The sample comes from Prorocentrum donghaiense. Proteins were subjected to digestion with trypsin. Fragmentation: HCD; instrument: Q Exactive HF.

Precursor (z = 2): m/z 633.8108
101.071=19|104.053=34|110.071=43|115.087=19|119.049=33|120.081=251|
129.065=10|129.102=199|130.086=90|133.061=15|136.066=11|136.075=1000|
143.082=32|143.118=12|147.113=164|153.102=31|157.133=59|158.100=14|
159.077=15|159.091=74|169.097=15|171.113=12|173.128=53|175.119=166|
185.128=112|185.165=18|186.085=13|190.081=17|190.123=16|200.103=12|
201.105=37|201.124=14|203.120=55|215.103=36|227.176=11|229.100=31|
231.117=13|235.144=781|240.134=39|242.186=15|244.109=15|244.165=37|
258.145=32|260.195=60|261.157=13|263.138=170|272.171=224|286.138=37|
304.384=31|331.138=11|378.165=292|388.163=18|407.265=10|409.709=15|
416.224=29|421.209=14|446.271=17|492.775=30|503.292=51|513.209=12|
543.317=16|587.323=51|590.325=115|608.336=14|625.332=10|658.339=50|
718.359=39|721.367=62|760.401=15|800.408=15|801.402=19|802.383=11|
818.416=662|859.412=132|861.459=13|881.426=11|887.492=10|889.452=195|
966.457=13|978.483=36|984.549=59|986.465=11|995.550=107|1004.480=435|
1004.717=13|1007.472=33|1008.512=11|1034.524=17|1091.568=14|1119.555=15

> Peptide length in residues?
It contains 12 residues.

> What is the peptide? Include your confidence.
YVDAPMSGGTIR
Estimated confidence: confident

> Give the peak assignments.
104.053  Imm-M
136.075  Imm-Y
159.077  GT internal
169.097  AP internal
175.119  y1+
201.105  PM-CO internal
215.103  VD internal
229.100  PM internal
235.144  a2+
263.138  b2+
286.138  VDA internal
378.165  b3+
409.709  y8++
446.271  y4+
503.292  y5+
590.325  y6+
721.367  y7+
800.408  y8-H2O+
818.416  y8+
889.452  y9+
986.465  y10-H2O+
1004.480  y10+

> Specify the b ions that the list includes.
b2 and b3.

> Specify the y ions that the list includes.
y1, y4, y5, y6, y7, y8, y9 and y10.